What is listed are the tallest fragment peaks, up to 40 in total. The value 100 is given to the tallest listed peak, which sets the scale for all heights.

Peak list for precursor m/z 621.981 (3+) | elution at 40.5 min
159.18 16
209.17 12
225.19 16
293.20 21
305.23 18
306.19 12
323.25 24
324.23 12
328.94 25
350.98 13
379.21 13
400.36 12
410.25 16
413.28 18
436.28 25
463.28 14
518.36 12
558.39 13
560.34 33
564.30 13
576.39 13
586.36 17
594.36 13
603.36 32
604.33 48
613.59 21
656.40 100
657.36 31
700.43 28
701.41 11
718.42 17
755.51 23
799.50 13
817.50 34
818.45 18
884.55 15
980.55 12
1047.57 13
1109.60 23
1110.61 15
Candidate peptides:
1. HPPDALSVYEVPNNSPK (90%)
Modified residues: none
Chemical formula: C83H126N22O27
Backbone bonds with an ion: 6 of 16
Species: Trypanosoma brucei
Neutral mass: 1862.921 Da
Residues whose order the peaks leave open: H1-A5, L6-S7, P12-K17
Peak labels: 656.40 (y6); 604.33 (b11^2+); 817.50 (b8); 603.36 (a6); 657.36 (y6 isotope); 700.43 (b7-H2O or y13-H2O^2+); 328.94 (y6^2+); 755.51 (y7); 1109.60 (b10); 818.45 (b8 isotope); 718.42 (b7); 1110.61 (b10 isotope); 884.55 (y8); 799.50 (b8-H2O); 1047.57 (y9); 980.55 (b9); 400.36 (b8-H2O^2+); 518.36 (b5)

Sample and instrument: This sample is of Trypanosoma brucei origin. Conditions of this sample: strain: procyclic form 29-13; material: mitochondrial extract; extract: streptavidin pulldown of biotinylated proteins; genotype: RESC6-TurboID, RESC14 RNAi. The proteins were cleaved with trypsin. Acquired on Orbitrap Fusion Lumos with HCD. Expect fragment mass errors of up to 0.5 m/z.